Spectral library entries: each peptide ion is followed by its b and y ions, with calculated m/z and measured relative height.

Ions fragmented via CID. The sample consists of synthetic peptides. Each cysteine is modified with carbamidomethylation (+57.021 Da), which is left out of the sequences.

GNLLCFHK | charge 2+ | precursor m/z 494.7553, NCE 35
147.113	4	y1
172.072	27	b2
284.172	9	y2
285.156	47	b3
296.139	1	y4^2+
352.681	3	y5^2+
398.240	8	b4
409.223	40	y6^2+
421.703	1	b7^2+
431.240	15	y3
466.245	13	y7^2+
558.270	4	b5
591.271	87	y4
704.355	100	y5
705.339	19	b6
817.439	25	y6
842.398	31	b7
931.482	1	y7

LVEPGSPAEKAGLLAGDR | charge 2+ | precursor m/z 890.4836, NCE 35
290.146	1	y2
342.202	1	b3
347.167	1	y3
418.204	2	y4
439.255	1	b4
450.767	1	y9^2+
496.277	1	b5
515.288	1	y10^2+
531.289	3	y5
540.290	1	b11^2+
550.807	1	y11^2+
583.309	2	b6
599.333	6	y12^2+
625.343	1	b13^2+
642.849	3	y13^2+
644.373	1	y6
671.360	2	y14^2+
680.361	1	b7
701.394	4	y7
717.404	1	b15^2+
719.886	100	y15^2+
751.398	1	b8
772.431	7	y8
784.407	10	y16^2+
803.428	1	b17^2+
833.942	1	y17^2+
880.441	1	b9
900.526	6	y9
1008.536	1	b10
1029.569	3	y10
1079.573	1	b11
1100.606	1	y11
1136.595	1	b12
1197.659	15	y12
1249.679	1	b13
1284.691	2	y13
1341.712	1	y14
1362.763	1	b14
1433.800	1	b15
1438.765	7	y15
1490.821	1	b16
1567.807	1	y16
1605.848	3	b17

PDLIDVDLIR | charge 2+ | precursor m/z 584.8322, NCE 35
175.119	2	y1
213.087	23	b2
288.203	3	y2
308.195	1	y5^2+
326.171	42	b3
401.287	12	y3
422.250	1	y7^2+
439.255	18	b4
478.792	1	y8^2+
516.314	19	y4
536.306	5	y9^2+
554.282	19	b5
615.382	26	y5
653.350	6	b6
730.409	100	y6
768.377	7	b7
843.493	50	y7
881.461	3	b8
956.578	35	y8
994.546	3	b9
1071.604	10	y9

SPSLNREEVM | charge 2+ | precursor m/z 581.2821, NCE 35
185.092	3	b2
249.127	12	y2
272.124	2	b3
328.180	1	b6^2+
332.160	1	y5^2+
378.169	1	y3
385.208	2	b4
389.182	1	y6^2+
392.701	2	b7^2+
457.222	24	b8^2+
489.240	9	y8^2+
499.251	10	b5
506.757	100	b9^2+
507.212	100	y4
537.766	10	y9^2+
655.352	4	b6
663.313	4	y5
777.356	15	y6
784.395	6	b7
890.440	5	y7
913.437	33	b8
977.472	10	y8
1012.506	29	b9
1074.525	1	y9